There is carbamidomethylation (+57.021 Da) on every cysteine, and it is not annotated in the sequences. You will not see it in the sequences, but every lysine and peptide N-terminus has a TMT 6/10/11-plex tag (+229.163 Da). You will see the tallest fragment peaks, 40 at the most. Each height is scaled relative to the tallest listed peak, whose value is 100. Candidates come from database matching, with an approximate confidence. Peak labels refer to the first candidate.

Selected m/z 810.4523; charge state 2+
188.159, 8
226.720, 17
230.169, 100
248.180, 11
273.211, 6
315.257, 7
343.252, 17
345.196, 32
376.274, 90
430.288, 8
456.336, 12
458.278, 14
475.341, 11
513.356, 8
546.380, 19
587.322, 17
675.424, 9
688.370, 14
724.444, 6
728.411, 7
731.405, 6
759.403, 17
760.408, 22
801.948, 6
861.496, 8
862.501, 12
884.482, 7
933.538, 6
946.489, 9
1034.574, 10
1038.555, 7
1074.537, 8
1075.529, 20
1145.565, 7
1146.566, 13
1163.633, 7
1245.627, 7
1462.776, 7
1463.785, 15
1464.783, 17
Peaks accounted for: y1 = 376.274, y2 = 475.341, y3 = 546.380, y4 = 675.424, y5 = 861.496, b1 = 345.196, b2 = 458.278, b3 = 587.322, b4 = 688.370, b5 = 759.403, b7 = 1074.537, b8 = 1145.565, a2 = 430.288, a5 = 731.405, prec-17(2+) = 801.948, intact tag = 230.169
Leading candidate: DIETAWEAVK, probability 99%
Mods: only the fixed ones
Calculated monoisotopic mass: 1618.8972 Da
Precursor mass error: -4.4 ppm
Bond coverage: 9 of 9

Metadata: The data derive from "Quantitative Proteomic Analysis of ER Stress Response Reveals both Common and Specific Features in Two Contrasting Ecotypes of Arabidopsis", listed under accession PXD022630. The sample analysed here came from Arabidopsis thaliana. Proteins were subjected to digestion with trypsin. Precursors were fragmented using HCD; instrument: Q Exactive.